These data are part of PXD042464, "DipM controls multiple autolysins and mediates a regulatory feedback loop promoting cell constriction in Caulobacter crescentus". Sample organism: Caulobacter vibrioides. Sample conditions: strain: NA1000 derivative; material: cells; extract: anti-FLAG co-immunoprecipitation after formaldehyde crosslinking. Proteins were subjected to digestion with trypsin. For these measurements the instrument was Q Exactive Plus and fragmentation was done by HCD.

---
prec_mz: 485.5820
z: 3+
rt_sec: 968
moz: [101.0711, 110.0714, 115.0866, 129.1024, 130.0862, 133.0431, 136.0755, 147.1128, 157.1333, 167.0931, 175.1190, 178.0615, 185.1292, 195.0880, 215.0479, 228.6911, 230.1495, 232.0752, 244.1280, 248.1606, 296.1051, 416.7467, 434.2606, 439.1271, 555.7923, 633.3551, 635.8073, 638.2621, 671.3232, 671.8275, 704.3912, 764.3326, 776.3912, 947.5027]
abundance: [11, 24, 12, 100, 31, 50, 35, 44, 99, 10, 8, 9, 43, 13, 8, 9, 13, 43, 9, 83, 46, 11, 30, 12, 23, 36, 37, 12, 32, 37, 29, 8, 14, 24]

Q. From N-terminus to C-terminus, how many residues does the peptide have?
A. 13 residues long.

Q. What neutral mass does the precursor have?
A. With 1.00728 as the proton mass, (m/z − 1.00728) × 3 = 1453.724 Da.

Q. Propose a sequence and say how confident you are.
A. {"LAC(cam)YDKAAQSVTK": "near certain, 99%"}

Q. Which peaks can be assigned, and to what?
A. [(101.0711, "imm(Q)"), (129.1024, "y1-H2O"), (130.0862, "y1-NH3"), (133.0431, "imm(C(cam))"), (136.0755, "imm(Y)"), (147.1128, "y1"), (157.1333, "a2"), (185.1292, "b2"), (230.1495, "y2-H2O"), (232.0752, "int(AC(cam))"), (244.1280, "int(DK)"), (248.1606, "y2"), (416.7467, "y8 2+"), (434.2606, "y4"), (439.1271, "int(C(cam)YD)"), (555.7923, "y10 2+"), (633.3551, "y6"), (635.8073, "y11 2+"), (671.3232, "y12 2+"), (671.8275, "y12 2+ isotope"), (704.3912, "y7")]

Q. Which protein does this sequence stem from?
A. Uncharacterized protein (CCNA_02913, A0A0H3CDE9), residues 54 to 66.

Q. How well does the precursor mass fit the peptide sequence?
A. The theoretical m/z is 485.5818, which gives an error of +0.5 ppm.

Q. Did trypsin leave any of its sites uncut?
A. The number of missed sites is 1: after K6.

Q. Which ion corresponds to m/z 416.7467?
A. The ion at m/z 416.7467 is y8 2+, corresponding to the last 8 residues (KAAQSVTK), charge 2+.